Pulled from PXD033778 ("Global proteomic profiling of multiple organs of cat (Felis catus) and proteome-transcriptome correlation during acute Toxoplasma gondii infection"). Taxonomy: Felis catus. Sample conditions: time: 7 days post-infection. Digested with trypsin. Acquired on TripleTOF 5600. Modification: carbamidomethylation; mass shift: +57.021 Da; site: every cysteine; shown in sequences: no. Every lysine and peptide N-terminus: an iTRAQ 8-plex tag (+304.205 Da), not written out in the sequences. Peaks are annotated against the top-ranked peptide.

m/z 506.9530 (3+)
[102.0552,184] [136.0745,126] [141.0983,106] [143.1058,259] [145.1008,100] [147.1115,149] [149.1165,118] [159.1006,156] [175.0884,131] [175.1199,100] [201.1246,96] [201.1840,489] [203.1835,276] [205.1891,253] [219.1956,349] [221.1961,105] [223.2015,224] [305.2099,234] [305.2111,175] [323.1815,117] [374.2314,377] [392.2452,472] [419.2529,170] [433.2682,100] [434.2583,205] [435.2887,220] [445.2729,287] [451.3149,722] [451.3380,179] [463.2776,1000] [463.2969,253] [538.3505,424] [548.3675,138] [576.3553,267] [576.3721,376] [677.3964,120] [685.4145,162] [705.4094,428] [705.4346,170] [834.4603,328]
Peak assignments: 451.3149 is y1; 538.3505 is y2; 685.4145 is y3; 392.2452 is b1; 463.2776 is b2; 576.3721 is b3; 705.4094 is b4; 834.4603 is b5; 445.2729 is b2-18; 435.2887 is a2; 548.3675 is a3; 102.0552 is imm(E); 305.2111 is cleaved tag
Putative peptide: SALEEFSK (prob. 99%)
Chemical formula: C54[13C]14H111N15[15N]2O21 | Calculated mass: 1517.8551 Da | Error: -11.8 ppm | From protein: SWI/SNF related, matrix associated, actin dependent regulator of chromatin subfamily c member 2 (SMARCC2, A0ABI7ZTV6) | Position in protein: 695-702 | Taxon: Felis catus | Order not shown by the fragments: none